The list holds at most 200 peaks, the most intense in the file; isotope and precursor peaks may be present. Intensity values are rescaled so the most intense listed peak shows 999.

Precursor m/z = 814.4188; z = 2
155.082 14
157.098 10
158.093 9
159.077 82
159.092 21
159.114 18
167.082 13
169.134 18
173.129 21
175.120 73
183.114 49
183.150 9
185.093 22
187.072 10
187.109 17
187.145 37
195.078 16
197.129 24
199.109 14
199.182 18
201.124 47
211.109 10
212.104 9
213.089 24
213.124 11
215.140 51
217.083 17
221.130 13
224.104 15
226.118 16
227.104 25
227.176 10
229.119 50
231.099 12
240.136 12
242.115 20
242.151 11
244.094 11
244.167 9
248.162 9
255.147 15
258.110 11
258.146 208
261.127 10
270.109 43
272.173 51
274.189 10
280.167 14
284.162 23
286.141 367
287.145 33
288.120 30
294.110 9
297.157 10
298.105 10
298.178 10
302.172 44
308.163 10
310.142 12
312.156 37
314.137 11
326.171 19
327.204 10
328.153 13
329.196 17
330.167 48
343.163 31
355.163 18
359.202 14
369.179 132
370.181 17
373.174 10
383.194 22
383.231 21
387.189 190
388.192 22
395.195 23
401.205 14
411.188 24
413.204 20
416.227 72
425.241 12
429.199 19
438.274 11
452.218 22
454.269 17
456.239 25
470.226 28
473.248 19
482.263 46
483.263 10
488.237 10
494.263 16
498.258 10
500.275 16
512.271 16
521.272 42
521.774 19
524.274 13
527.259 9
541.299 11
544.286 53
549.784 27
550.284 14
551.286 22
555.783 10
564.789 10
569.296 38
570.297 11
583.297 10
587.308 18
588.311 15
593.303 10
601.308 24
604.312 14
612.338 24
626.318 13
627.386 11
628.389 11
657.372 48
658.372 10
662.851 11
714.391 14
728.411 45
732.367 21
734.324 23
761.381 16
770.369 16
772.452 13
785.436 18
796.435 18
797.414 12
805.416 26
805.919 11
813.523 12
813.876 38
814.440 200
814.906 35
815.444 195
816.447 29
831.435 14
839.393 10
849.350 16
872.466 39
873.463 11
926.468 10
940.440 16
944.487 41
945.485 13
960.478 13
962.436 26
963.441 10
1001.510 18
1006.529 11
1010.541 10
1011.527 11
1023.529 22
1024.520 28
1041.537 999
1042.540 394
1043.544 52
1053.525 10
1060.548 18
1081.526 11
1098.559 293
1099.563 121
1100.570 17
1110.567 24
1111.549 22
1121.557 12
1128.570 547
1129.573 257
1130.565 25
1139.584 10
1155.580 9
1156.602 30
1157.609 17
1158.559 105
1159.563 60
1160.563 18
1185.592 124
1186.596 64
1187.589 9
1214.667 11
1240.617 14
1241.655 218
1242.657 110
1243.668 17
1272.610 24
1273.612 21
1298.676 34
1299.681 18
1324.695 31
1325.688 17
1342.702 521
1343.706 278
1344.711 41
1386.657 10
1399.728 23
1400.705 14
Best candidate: VE(cam)TLSPESALQGSPR
Probability: 0.65
Other contenders: (cam)-VETLSPESALQGSPR (0.10)
The doubt is over which residue is modified.
Assigned peaks for the first candidate: 157.10 [int SP-CO], 158.09 [y1-NH3], 159.08 [int SA], 167.08 [int SP-H2O], 173.13 [int LS-CO], 175.12 [y1], 183.11 [int LS-H2O], 185.09 [int SP], 187.15 [int TL-CO], 197.13 [int TL-H2O], 199.11 [int PE-CO], 201.12 [int LS], 215.14 [int TL], 217.08 [int ES], 224.10 [int GSP-H2O], 227.10 [int PE], 242.12 [int GSP], 242.15 [int LQ], 255.15 [y2-NH3], 258.15 [a2], 270.11 [int E(cam)T-H2O], 272.17 [y2], 280.17 [int LSP-H2O], 284.16 [int TLS-H2O], 286.14 [b2], 287.15 [b2 iso1], 288.12 [int E(cam)T], 298.18 [int LSP], 302.17 [int TLS], 314.14 [int SPE], 359.20 [y3], 369.18 [b3-H2O], 370.18 [b3-H2O iso1], 383.19 [int E(cam)TL-H2O], 387.19 [b3], 388.19 [b3 iso1], 401.21 [int E(cam)TL], 416.23 [y4], 482.26 [b4-H2O], 483.26 [b4-H2O iso1], 488.24 [int E(cam)TLS], 498.26 [int PESAL], 500.28 [b4], 512.27 [y10-H2O++], 521.27 [y10++], 521.77 [y10++ iso1], 527.26 [y5-NH3], 544.29 [y5], 555.78 [y11-H2O++], 564.79 [y11++], 569.30 [b5-H2O], 570.30 [b5-H2O iso1], 587.31 [b5], 626.32 [int PESALQ], 657.37 [y6], 658.37 [y6 iso1], 662.85 [y13-H2O++], 728.41 [y7], 805.42 [parent-H2O++], 805.92 [parent-H2O++ iso1], 926.47 [y9-H2O], 944.49 [y9], 945.49 [y9 iso1], 1023.53 [y10-H2O], 1024.52 [y10-NH3], 1041.54 [y10], 1042.54 [y10 iso1], 1043.54 [y10 iso2], 1110.57 [y11-H2O], 1111.55 [y11-NH3], 1128.57 [y11], 1129.57 [y11 iso1], 1241.66 [y12], 1242.66 [y12 iso1], 1243.67 [y12 iso2], 1324.70 [y13-H2O], 1325.69 [y13-H2O iso1], 1342.70 [y13], 1343.71 [y13 iso1], 1344.71 [y13 iso2]

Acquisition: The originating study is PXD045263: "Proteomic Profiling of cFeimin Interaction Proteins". The sample originates from Homo sapiens. The sample: strain: HSkMC; material: skeletal muscle cells; genotype: overexpression of Flag-tagged cFeimin; treatment: adenoviral infection; bait Flag-cFeimin; time: 48 h differentiation; extract: anti-Flag (DYKDDDK) agarose pull-down; fraction: gel region 50-75 kDa. Proteolytic enzyme: trypsin. Fragment spectra were generated by HCD and measured on Orbitrap Fusion.